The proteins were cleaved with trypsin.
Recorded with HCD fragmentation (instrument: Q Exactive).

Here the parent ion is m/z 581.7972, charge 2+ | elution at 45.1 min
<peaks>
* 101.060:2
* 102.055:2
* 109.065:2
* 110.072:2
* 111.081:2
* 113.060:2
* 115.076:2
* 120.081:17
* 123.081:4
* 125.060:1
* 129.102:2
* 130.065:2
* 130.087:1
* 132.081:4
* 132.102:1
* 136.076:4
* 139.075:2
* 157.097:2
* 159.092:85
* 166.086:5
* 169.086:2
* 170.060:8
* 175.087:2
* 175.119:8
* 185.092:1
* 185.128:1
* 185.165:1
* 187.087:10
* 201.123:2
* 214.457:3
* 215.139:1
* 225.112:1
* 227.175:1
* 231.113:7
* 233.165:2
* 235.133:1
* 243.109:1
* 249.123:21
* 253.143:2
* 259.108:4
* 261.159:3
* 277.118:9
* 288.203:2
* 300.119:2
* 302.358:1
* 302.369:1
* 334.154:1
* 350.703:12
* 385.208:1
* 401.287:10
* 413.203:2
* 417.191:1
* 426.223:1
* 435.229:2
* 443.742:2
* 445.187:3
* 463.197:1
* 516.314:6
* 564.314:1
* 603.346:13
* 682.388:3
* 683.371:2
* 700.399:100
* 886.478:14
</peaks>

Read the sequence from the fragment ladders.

The neutral mass of the precursor (m/z 581.7972, 2+) is 1161.580 Da.

The y-ion series, read from the C-terminus, with a start of 19.018 (water plus a proton):
y1 175.119: +156.101 = R
y2 288.203: +113.084 = L/I
y3 401.287: +113.084 = L/I
y4 516.314: +115.027 = D
y5 603.346: +87.032 = S
y6 700.399: +97.053 = P
y7 886.478: +186.079 = W
Gap between the last y ion and the whole peptide (MH+): 276.11 = possibly E + F

From a start of one proton (1.007), the b ions read from the N-terminal end:
b2 277.118: +276.111 = possibly E + F
b3 463.197: +186.079 = W

Together the steps give [gap 276.111]WPSDLLR, with each open stretch written as its mass. Leu and Ile weigh the same, so both are written L.

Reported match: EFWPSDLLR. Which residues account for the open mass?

276.111 Da is EF, whose residues add up to 276.111.
Its calculated mass is 1161.582 Da, and the precursor gives 1161.580.

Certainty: 99%
Peak assignments:
y1 +R 175.119
y2 +L 288.203
y3 +L 401.287
y4 +D 516.314
y5 +S 603.346
y6 +P 700.399
y6^2 350.703
y7 +W 886.478
y7^2 443.742
b2 +EF 277.118
b3 +W 463.197
y6-18 682.388
y6-17 683.371
y7-17^2 435.229
b2-18 259.108
b3-18 445.187
a1 102.055
a2 249.123
internal PS-28 157.097
internal PS 185.092
internal LL 227.175
internal PSD 300.119
internal FW 334.154
internal PSDL 413.203
immonium F 120.081
immonium W 159.092